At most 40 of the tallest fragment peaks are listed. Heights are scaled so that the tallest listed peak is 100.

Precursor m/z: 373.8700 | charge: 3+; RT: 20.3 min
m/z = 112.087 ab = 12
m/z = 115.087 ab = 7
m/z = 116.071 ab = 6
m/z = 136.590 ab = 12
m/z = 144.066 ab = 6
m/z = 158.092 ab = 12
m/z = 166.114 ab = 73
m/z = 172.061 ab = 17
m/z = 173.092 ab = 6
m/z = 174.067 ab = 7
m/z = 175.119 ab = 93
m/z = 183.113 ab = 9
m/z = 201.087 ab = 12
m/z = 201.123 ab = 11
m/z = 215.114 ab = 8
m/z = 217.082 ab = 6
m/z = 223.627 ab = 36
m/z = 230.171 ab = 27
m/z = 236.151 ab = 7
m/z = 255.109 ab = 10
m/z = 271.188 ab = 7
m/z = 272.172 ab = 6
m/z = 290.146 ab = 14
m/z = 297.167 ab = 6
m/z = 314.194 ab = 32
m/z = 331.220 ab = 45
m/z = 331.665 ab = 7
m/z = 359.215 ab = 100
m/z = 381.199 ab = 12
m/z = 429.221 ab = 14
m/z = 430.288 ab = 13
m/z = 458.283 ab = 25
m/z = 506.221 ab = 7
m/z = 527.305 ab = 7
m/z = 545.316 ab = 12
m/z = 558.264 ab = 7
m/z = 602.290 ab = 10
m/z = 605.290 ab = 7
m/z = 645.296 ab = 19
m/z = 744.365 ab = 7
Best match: [TMT6plex]-EVSEDRR (secure)
Modified residues: a TMT 6/10/11-plex tag on the N-terminus
Molecular formula: C42[13C]4H79N14[15N]O17
Precursor mass error: -0.1 ppm
Explained intensity: 77%
Backbone bonds with an ion: 6 of 6
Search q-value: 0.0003
Organism: Homo sapiens
Residues whose order the peaks leave open: none
Fragment assignments: [(112.087, "immonium R-NH3"), (158.092, "y1-NH3"), (166.114, "y2++"), (175.119, "y1"), (215.114, "y3-NH3++"), (217.082, "int. SE"), (223.627, "y3++"), (230.171, "whole tag"), (314.194, "y2-NH3"), (331.220, "y2"), (331.665, "y5++"), (359.215, "b1"), (381.199, "y6++"), (429.221, "y3-NH3"), (430.288, "a2"), (458.283, "b2"), (527.305, "b3-H2O"), (545.316, "b3"), (558.264, "y4-NH3"), (645.296, "y5-NH3"), (744.365, "y6-NH3")]

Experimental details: Species in the dataset: Homo sapiens and Mus musculus. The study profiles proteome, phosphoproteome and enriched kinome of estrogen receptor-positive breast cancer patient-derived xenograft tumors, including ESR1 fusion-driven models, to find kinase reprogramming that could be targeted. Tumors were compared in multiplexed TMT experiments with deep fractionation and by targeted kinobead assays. Conditions of this sample: material: patient-derived xenograft tumor; clinical group: ER-positive breast cancer; fraction: 04. Peptides were produced with trypsin as the protease. The instrument was LTQ Orbitrap, and the fragmentation method was HCD.